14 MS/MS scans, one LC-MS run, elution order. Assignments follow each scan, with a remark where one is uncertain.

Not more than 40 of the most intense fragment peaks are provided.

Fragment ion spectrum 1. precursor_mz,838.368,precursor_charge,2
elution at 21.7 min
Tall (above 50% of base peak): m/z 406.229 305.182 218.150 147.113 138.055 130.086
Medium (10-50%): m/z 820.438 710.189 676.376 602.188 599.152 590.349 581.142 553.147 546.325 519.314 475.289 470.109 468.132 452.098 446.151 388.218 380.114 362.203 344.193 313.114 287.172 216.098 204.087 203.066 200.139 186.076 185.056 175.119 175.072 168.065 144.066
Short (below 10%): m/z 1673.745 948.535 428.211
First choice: DSQDEEKTEALTSAK plus an aluminium ion in place of three protons (+23.958 Da), site not determined [90%]
Identified fragments: 147.113 is y1, 305.182 is y3, 218.150 is y2, 130.086 is y1-NH3, 406.229 is y4, 581.142 is b5-H2O, 599.152 is b5, 313.114 is b3-H2O, 590.349 is y6, 287.172 is y3-H2O, 519.314 is y5, 470.109 is b4, 452.098 is b4-H2O, 200.139 is y2-H2O, 820.438 is y8, 710.189 is b6-H2O, 175.072 is a2, 185.056 is b2-H2O, 203.066 is b2, 216.098 is int(SQ), 388.218 is y4-H2O, 948.535 is y9

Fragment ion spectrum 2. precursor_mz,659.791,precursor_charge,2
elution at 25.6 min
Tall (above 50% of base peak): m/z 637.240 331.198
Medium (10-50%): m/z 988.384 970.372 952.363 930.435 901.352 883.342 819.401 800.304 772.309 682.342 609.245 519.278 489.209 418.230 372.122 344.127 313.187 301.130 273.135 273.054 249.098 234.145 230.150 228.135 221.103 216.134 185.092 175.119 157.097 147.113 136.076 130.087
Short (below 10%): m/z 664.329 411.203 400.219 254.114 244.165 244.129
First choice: unknown

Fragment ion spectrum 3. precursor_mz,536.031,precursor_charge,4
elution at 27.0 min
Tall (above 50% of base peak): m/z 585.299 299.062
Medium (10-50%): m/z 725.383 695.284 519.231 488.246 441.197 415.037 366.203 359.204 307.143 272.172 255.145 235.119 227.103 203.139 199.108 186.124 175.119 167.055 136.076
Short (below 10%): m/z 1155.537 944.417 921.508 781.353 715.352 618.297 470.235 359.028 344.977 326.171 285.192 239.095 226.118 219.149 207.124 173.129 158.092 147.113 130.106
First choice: VGKPQ(+0.98)VDPVPHGTGSVPESPR [85%]; or something unlisted [15%]
Calculated mass: 2140.0913 Da
Identified fragments: 585.299 is y5, 488.246 is y4, 359.204 is y3, 186.124 is int(GK), 175.119 is y1, 227.103 is int(PQ(+0.98)), 199.108 is int(PQ(+0.98)-CO), 255.145 is y2-NH3, 235.119 is int(PH), 441.197 is int(PQ(+0.98)VD), 272.172 is y2, 725.383 is b7, 470.235 is y4-H2O, 326.171 is int(PQ(+0.98)V), 207.124 is int(PH-CO), 921.508 is b9, 285.192 is b3, 158.092 is y1-NH3

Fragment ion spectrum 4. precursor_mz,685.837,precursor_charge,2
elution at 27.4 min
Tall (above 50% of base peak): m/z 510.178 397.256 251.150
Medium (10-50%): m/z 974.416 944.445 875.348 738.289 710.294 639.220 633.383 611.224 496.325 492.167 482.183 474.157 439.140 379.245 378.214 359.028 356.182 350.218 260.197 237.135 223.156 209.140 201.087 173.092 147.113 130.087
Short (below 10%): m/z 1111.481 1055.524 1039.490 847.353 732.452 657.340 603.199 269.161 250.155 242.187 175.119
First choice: AEIGDEVHVHLK, carrying an aluminium ion in place of three protons (+23.958 Da) at an undetermined site [90%]
Identified fragments: 510.178 is b5, 397.256 is y3, 251.150 is int(HL), 147.113 is y1, 260.197 is y2, 639.220 is b6, 201.087 is b2, 130.087 is y1-NH3, 237.135 is int(VH), 875.348 is b8, 173.092 is a2, 633.383 is y5, 496.325 is y4, 223.156 is int(HL-CO), 611.224 is a6, 492.167 is b5-H2O, 710.294 is a7, 974.416 is b9, 350.218 is int(VHL), 209.140 is int(VH-CO), 738.289 is b7, 482.183 is a5, 439.140 is int(EIGD(+23.96)), 379.245 is y3-H2O, 1039.490 is y9-H2O, 732.452 is y6, 847.353 is a8, 242.187 is y2-H2O, 1111.481 is b10

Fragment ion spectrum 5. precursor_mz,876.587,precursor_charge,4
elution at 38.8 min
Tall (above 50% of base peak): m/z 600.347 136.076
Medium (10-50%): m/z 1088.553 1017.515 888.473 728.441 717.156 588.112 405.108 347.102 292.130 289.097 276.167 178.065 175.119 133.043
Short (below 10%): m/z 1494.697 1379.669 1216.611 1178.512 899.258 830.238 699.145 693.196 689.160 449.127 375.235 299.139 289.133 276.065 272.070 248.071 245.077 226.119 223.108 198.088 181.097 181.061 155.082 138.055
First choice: C(+57.02)QC(+57.02)DELC(+57.02)SYYQSC(+57.02)C(+57.02)ADYQAEC(+57.02)KPQVTR and an aluminium ion in place of three protons (+23.958 Da), position not fixed by the fragments [90%]
Identified fragments: 136.076 is immonium Y, 600.347 is y5, 133.043 is a1, 1088.553 is y9, 888.473 is y7, 1017.515 is y8, 289.097 is b2, 717.156 is b5, 588.112 is b4, 175.119 is y1, 728.441 is y6, 292.130 is int(YQ), 276.167 is y2, 347.102 is int(C(+57.02)AD), 830.238 is b6, 1379.669 is y11, 289.133 is int(C(+57.02)K), 1216.611 is y10, 272.070 is b2-NH3, 375.235 is y3, 1494.697 is y12, 449.127 is b3, 248.071 is int(C(+57.02)S), 226.119 is int(PQ), 689.160 is a5, 699.145 is b5-H2O

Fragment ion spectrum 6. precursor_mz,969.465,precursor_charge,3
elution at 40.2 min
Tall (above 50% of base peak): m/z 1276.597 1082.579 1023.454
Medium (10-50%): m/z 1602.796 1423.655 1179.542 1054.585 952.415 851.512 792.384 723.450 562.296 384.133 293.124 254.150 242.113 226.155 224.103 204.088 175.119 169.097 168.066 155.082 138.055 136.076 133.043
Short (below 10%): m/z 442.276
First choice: VSVRPLAQC(+57.02)APGSC(+57.02)FPGVAC(+57.02)TQ(+0.98)TASGAR [85%]; or something unlisted [15%]
Calculated mass: 2905.3633 Da
Identified fragments: 1276.597 is y13, 1082.579 is b10, 1023.454 is y10, 155.082 is int(PG), 1054.585 is a10, 1179.542 is y12, 952.415 is y9, 175.119 is y1, 254.150 is int(PGV), 723.450 is b7, 169.097 is b2-H2O, 242.113 is int(PGS), 1423.655 is y14, 792.384 is y8, 851.512 is b8, 133.043 is immonium C(cam), 562.296 is y6, 224.103 is int(PGS-H2O), 442.276 is b4

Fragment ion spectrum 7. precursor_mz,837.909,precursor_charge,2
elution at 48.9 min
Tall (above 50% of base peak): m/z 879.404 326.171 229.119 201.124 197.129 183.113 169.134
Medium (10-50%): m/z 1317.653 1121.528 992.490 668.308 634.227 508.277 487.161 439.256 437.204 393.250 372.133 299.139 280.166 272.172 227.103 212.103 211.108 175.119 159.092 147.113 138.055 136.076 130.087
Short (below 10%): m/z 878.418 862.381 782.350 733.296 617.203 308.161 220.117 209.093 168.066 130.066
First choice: EVEPVELPNC(+57.02)N(+0.98)FVK [99%]
Calculated mass: 1673.7971 Da
Identified fragments: 169.134 is int(PV-CO), 201.124 is a2, 879.404 is y7, 326.171 is int(VEP), 229.119 is b2, 197.129 is int(PV), 393.250 is y3, 487.161 is int(PNC(+57.02)N(+0.98)), 211.108 is b2-H2O, 227.103 is int(EP), 147.113 is y1, 508.277 is y4, 992.490 is y8, 439.256 is int(PVEL), 437.204 is b4-H2O, 1121.528 is y9, 1317.653 is y11, 130.087 is y1-NH3, 668.308 is y5, 212.103 is int(PN), 634.227 is int(PNC(+57.02)N(+0.98)F), 372.133 is int(PNC(+57.02)), 209.093 is int(EP-H2O), 862.381 is y7-NH3, 308.161 is int(VEP-H2O), 782.350 is y6, 733.296 is int(PNC(+57.02)N(+0.98)FV)

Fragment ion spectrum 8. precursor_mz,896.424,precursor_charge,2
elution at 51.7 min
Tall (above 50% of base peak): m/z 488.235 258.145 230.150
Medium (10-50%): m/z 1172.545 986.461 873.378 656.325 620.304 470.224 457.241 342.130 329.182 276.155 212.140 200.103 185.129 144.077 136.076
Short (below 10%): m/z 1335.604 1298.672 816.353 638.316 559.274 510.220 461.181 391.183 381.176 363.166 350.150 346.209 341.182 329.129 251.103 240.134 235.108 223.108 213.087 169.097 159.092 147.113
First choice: (+57.02)-SIAQYWLGC(+57.02)PAPDEK [75%]; or something unlisted [25%]
Identified fragments: 230.150 is a2, 488.235 is y4, 258.145 is b2, 656.325 is y6, 329.182 is b3, 873.378 is y8, 276.155 is y2, 136.076 is immonium Y, 620.304 is b5, 457.241 is b4, 200.103 is int(AQ), 342.130 is int(PDE), 986.461 is y9, 185.129 is int(IA), 470.224 is y4-H2O, 1172.545 is y10, 240.134 is b2-H2O, 363.166 is int(AQY), 159.092 is immonium W, 213.087 is int(PD), 381.176 is int(PAPD), 559.274 is y5, 816.353 is y7, 1335.604 is y11, 169.097 is int(PA), 147.113 is y1, 350.150 is int(YW), 510.220 is int(PAPDE), 329.129 is int(C(+57.02)PA), 391.183 is y3, 638.316 is y6-H2O

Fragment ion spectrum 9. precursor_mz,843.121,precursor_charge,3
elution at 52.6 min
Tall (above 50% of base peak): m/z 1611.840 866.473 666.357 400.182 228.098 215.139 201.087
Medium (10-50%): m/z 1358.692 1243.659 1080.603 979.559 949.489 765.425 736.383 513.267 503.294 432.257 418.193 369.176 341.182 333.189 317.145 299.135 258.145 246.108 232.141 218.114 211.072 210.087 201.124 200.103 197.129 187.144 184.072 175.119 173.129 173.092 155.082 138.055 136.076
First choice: (+57.02)-STATISGLKPGVDYTITVYAVTGR [75%]; or something unlisted [25%]
Identified fragments: 400.182 is b4-H2O, 228.098 is b2-H2O, 666.357 is y6, 1611.840 is y15, 866.473 is y8, 215.139 is int(TI), 503.294 is y5, 246.108 is b2, 136.076 is immonium Y, 513.267 is b5-H2O, 155.082 is int(PG), 299.135 is b3-H2O, 173.092 is int(TA), 187.144 is int(TI-CO), 765.425 is y7, 175.119 is y1, 418.193 is b4, 333.189 is y3, 979.559 is y9, 369.176 is int(PGVD), 432.257 is y4, 317.145 is b3, 173.129 is int(IS-CO), 258.145 is int(ISG), 201.124 is int(IS), 197.129 is int(TI-H2O), 218.114 is a2, 1358.692 is y12, 232.141 is y2, 1243.659 is y11, 1080.603 is y10

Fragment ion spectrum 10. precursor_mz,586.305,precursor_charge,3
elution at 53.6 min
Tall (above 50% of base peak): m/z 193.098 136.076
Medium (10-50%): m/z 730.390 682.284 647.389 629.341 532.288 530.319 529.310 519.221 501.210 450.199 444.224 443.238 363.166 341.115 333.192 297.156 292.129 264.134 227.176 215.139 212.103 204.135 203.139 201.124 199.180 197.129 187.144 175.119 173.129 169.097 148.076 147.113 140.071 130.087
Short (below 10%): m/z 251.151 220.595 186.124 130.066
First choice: (+57.02)-YAASSYLTLTPAQWK [75%]; or something unlisted [25%]
Identified fragments: 193.098 is a1, 136.076 is immonium Y, 292.129 is b2, 629.341 is y5, 264.134 is a2, 363.166 is b3, 297.156 is int(PAQ), 187.144 is int(LT-CO), 333.192 is y2, 147.113 is y1, 519.221 is b5-H2O, 529.310 is y9++, 215.139 is int(LT), 130.087 is y1-NH3, 450.199 is b4, 730.390 is y6, 682.284 is b6-H2O, 443.238 is y3-H2O, 169.097 is int(PA), 532.288 is y4, 197.129 is int(LT-H2O), 444.224 is y3-NH3

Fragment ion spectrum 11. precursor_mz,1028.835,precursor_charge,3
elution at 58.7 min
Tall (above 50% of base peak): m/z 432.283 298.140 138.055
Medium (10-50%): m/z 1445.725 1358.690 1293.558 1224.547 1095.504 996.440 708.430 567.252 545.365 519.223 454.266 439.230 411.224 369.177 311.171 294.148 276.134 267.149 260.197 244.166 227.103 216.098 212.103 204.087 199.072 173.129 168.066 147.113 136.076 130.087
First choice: NSVN(+0.98)ELSHNVESISQSSSSNFQYITALK [45%]; or NSVNELSHN(+0.98)VESISQSSSSNFQYITALK [35%]; or N(+0.98)SVNELSHNVESISQSSSSNFQYITALK [5%]; or something unlisted [15%]
Identified fragments, taking the likeliest candidate: 432.283 is y4, 147.113 is y1, 1224.547 is b11, 260.197 is y2, 1445.725 is y13, 136.076 is immonium Y, 1095.504 is b10, 708.430 is y6, 545.365 is y5, 130.087 is y1-NH3, 1358.690 is y12, 996.440 is b9, 1293.558 is b12-H2O

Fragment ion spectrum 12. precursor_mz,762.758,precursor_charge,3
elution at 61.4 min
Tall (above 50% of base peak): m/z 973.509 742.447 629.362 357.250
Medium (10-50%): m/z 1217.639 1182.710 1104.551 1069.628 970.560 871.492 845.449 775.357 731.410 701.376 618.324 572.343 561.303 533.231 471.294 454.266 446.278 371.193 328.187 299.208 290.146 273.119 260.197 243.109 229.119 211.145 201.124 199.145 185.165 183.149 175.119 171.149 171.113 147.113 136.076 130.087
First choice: KAVFN(+0.98)GLNQMIVVELGTNPLK [98%]
Calculated mass: 2285.2453 Da
Identified fragments: 357.250 is y3, 629.362 is y6, 742.447 is y7, 973.509 is b9, 1104.551 is b10, 183.149 is int(PL-CO), 1069.628 is y10, 970.560 is y9, 871.492 is y8, 147.113 is y1, 211.145 is int(PL), 229.119 is int(VE), 171.149 is int(VV-CO), 199.145 is int(VV), 731.410 is b7, 471.294 is y4, 572.343 is y5, 299.208 is b3, 130.087 is y1-NH3, 1217.639 is b11, 446.278 is b4, 243.109 is int(NQ), 454.266 is y4-NH3, 561.303 is b5, 201.124 is int(VE-CO), 618.324 is b6, 260.197 is y2, 328.187 is int(VVE), 845.449 is b8, 273.119 is int(GTN), 1182.710 is y11, 171.113 is int(AV)

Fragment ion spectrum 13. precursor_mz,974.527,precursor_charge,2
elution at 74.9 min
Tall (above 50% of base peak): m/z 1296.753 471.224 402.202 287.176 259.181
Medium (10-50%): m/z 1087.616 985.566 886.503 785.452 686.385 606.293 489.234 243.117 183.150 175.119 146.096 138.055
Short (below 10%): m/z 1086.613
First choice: (+26.02)-LFDSYPITVTVPEVVSR [90%]
Calculated mass: 1947.0353 Da
Identified fragments: 1296.753 is y12, 259.181 is a2, 471.224 is b4-H2O, 402.202 is b3, 287.176 is b2, 489.234 is b4, 686.385 is y6, 886.503 is y8, 985.566 is y9, 785.452 is y7, 175.119 is y1, 1086.613 is y10

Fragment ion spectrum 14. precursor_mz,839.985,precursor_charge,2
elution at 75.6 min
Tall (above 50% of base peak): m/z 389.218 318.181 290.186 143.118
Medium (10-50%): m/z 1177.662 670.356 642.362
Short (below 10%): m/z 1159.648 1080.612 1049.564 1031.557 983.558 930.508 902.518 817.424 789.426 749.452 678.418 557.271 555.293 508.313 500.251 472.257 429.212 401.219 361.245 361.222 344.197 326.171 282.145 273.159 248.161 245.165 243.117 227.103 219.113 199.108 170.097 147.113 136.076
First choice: (+57.02)-IFAIPPSFAGIFLTK [75%]; or something unlisted [25%]
Identified fragments: 318.181 is b2, 290.186 is a2, 389.218 is b3, 143.118 is a1, 1177.662 is y11, 508.313 is y4, 500.251 is int(PPSFA), 930.508 is b8, 557.271 is int(PPSFAG), 678.418 is y6, 1080.612 is y10, 282.145 is int(PPS), 248.161 is y2, 429.212 is int(PPSF), 902.518 is a8, 983.558 is y9, 361.222 is a3, 147.113 is y1, 361.245 is y3, 219.113 is int(FA), 1159.648 is y11-H2O, 749.452 is y7

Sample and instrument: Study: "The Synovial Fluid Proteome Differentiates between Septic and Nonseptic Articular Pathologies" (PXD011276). The specimen is from Equus caballus. Digestion was done with trypsin. Recorded on Q Exactive.